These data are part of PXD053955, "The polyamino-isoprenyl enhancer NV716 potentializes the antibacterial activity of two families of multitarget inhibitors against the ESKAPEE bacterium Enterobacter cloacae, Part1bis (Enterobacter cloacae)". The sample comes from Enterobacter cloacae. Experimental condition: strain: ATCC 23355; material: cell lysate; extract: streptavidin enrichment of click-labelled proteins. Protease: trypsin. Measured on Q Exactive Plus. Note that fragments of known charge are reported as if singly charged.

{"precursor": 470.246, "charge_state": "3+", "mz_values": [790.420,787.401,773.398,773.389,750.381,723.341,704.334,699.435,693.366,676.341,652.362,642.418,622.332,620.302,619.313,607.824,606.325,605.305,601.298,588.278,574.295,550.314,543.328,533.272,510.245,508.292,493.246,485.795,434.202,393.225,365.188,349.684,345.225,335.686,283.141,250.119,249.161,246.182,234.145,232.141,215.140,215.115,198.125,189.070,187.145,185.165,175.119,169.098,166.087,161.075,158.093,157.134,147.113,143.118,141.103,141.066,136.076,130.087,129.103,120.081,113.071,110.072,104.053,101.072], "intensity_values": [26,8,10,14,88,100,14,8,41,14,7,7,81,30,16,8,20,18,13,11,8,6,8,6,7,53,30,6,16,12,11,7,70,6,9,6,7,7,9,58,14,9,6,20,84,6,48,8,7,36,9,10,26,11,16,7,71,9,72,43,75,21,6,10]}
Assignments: 175.119 -> y1+, 232.141 -> y2+, 345.225 -> y3+, 508.292 -> y4+, 622.332 -> y5+, 693.366 -> y6+, 790.420 -> y7+, 619.313 -> b5+, 787.401 -> b7+, 158.093 -> y1-NH3+, 215.115 -> y2-NH3+, 605.305 -> y5-NH3+, 676.341 -> y6-NH3+, 773.398 -> y7-NH3+, 601.298 -> b5-H2O+, 349.684 -> b6-H2O++, 283.141 -> PAN internal, 104.053 -> imm. M, 136.076 -> imm. Y
Likeliest peptide: LKEM[+15.9949]TPANYIGR (very high, 98%)
Mods: oxidation on M4 | Cleavages seen: 7 of 11 | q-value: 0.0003 | Observed mass: 1407.716 Da | Residues the ladder does not order: L1-T5